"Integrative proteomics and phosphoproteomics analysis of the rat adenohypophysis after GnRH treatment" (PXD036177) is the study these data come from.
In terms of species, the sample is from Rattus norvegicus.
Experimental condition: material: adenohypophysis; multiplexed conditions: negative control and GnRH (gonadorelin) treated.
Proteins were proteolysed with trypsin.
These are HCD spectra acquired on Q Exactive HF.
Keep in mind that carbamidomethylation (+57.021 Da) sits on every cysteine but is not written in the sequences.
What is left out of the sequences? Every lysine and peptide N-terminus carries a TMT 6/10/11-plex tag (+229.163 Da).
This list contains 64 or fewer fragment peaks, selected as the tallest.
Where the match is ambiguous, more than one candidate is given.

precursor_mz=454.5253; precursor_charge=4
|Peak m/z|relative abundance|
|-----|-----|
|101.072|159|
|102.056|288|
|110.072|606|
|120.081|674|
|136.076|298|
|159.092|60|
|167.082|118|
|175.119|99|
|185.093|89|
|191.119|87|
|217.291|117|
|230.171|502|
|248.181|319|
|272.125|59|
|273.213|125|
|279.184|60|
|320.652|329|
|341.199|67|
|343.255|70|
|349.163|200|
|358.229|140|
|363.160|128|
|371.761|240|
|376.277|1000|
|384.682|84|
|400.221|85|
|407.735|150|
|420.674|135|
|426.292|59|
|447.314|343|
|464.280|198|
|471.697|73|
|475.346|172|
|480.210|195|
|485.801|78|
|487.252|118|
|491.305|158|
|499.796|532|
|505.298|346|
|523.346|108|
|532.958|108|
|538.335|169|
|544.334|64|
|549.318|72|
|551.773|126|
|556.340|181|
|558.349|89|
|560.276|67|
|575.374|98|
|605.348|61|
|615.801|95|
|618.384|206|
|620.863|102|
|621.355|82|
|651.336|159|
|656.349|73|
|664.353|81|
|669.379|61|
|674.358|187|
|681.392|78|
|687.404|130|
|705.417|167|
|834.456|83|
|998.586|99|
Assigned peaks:
376.277: y1 +K
447.314: y2 +A
575.374: y3 +Q
407.735: b5^2
464.280: b6^2 +L
998.586: b7 +A
499.796: b7^2
556.340: b8^2 +L
620.863: b9^2 +E
558.349: y3-NH3
621.355: y9-H2O^2
101.072: Q immonium
102.056: E immonium
230.171: cleaved tag
Plausible peptides:
  RVAEELALEQAK (99%)
Theoretical neutral mass: 1814.0667 Da
Bonds covered: 7 of 11
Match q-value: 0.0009